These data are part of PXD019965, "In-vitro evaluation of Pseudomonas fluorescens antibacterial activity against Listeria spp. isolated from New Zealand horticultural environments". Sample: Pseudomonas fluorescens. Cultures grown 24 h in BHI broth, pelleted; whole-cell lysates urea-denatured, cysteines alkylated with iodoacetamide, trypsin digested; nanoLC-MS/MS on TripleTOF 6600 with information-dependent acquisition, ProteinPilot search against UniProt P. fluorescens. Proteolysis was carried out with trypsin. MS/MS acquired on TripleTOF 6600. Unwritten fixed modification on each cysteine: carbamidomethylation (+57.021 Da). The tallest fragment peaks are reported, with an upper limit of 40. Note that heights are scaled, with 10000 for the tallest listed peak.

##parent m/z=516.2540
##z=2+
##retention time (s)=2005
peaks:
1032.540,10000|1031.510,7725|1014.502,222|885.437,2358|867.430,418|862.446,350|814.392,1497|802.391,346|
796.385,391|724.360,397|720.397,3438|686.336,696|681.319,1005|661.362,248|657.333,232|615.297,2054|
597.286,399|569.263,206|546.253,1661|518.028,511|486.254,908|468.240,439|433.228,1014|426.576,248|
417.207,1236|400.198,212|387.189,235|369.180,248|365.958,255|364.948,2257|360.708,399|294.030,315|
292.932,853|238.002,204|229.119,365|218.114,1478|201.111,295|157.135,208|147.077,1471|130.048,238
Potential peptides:
1) VEASVEAQAQ	near certain
Mods: none
Molecular formula: C42H70N12O18
Precursor error: +0.3 ppm
Intensity explained: 34%
Bond coverage: 7 of 9
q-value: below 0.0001
Order taken from the database: V1-E2, A3-S4
Interpreted peaks: 130.048 = y(1)-NH3; 147.077 = y(1); 218.114 = y(2); 229.119 = b(2); 369.180 = b(4)-H2O; 387.189 = b(4); 417.207 = y(4); 468.240 = b(5)-H2O; 486.254 = b(5); 546.253 = y(5); 597.286 = b(6)-H2O; 615.297 = b(6); 686.336 = b(7); 796.385 = b(8)-H2O; 814.392 = b(8); 867.430 = b(9)-H2O; 885.437 = b(9)